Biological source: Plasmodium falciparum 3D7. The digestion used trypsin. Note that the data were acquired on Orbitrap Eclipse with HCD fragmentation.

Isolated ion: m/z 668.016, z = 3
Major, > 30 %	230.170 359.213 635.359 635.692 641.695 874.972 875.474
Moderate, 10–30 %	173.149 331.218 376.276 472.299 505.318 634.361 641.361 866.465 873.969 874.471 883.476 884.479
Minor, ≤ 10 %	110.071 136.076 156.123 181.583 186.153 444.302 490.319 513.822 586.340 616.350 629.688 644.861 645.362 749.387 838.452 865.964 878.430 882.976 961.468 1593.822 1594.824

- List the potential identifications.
  [TMT6plex]-EINK[TMT6plex]T[Phospho]EDEEK[TMT6plex] [firm, 99%]

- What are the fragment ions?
  cleaved tag: 230.17
a1: 331.22
b1: 359.21
y1: 376.28
a2: 444.30
b2: 472.30
y2: 505.32
b5-H3PO4++: 513.82
b3: 586.34
y3-H2O: 616.35
y3: 634.36
parent-H3PO4+++: 635.36
y4: 749.39
y5: 878.43
y6-H3PO4: 961.47

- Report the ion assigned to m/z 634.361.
  At m/z 634.361: y3, corresponding to the last 3 residues (EEK), charge 1+.

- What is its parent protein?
  FPL domain-containing protein (PF3D7_0619000.2, A0A143ZX45), residues 1145 to 1154; it is shared, with other genes numbering 1.

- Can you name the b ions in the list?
  b1, b2 and b3.